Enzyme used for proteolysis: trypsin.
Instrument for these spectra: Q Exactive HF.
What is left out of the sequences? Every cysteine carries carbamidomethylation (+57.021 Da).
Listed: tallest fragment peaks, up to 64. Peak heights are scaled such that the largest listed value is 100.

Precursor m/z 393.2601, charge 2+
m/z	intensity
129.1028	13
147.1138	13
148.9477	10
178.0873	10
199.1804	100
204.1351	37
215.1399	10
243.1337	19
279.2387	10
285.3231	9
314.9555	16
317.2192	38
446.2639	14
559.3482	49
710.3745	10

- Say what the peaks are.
  129.1028,y1-H2O
147.1138,y1
199.1804,a2
204.1351,y2
215.1399,internal LE-CO
243.1337,internal LE
317.2192,y3
446.2639,y4
559.3482,y5

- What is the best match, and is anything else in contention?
    LILELGK	near certain, 99%

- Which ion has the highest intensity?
  Identity of m/z 199.1804: a2 - the first 2 residues (LI), charge 1+, minus CO.

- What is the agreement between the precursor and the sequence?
  That is an error of -0.2 ppm, since the calculated m/z is 393.2602.